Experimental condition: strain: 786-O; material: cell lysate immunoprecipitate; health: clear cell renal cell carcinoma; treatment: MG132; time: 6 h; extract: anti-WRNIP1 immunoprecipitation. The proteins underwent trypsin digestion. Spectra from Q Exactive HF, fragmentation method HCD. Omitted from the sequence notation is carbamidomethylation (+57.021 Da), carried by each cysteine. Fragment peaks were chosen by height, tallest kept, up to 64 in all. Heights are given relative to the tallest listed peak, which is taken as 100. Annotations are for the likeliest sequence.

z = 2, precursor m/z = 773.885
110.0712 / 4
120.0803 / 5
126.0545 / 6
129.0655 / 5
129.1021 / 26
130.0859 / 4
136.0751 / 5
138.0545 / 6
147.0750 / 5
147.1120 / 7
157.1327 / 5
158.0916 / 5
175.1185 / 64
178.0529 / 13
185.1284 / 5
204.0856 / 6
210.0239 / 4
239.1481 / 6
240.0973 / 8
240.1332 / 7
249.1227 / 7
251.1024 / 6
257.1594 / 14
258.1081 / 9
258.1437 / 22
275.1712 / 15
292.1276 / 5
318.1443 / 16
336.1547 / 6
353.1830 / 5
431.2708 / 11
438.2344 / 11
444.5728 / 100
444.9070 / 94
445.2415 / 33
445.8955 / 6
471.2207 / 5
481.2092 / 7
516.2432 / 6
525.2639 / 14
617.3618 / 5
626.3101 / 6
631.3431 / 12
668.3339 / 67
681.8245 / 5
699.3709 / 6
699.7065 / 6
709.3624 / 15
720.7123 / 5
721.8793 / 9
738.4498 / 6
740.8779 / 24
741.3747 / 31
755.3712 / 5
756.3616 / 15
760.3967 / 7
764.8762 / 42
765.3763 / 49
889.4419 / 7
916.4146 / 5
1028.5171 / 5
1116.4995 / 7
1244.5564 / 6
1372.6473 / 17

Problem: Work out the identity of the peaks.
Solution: 175.12 is y_1; 431.27 is y_3; 631.34 is y_5; 760.40 is y_6; 889.44 is y_7; 709.36 is y_11²⁺; 258.11 is b_2; 916.41 is b_7; 1116.50 is b_9; 1244.56 is b_10; 1372.65 is b_11; 158.09 is y_1-NH3; 1028.52 is y_8-NH3; 240.10 is b_2-H2O; 353.18 is b_3-H2O; 764.88 is parent-H2O²⁺; 765.38 is parent-NH3²⁺

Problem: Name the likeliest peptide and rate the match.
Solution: EQLMREEAEQKR (confident)

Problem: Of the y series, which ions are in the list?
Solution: y1, y3, y5, y6, y7 and y11.

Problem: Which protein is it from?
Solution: Caprin-1 (CAPRIN1, Q14444), residues 134 to 145.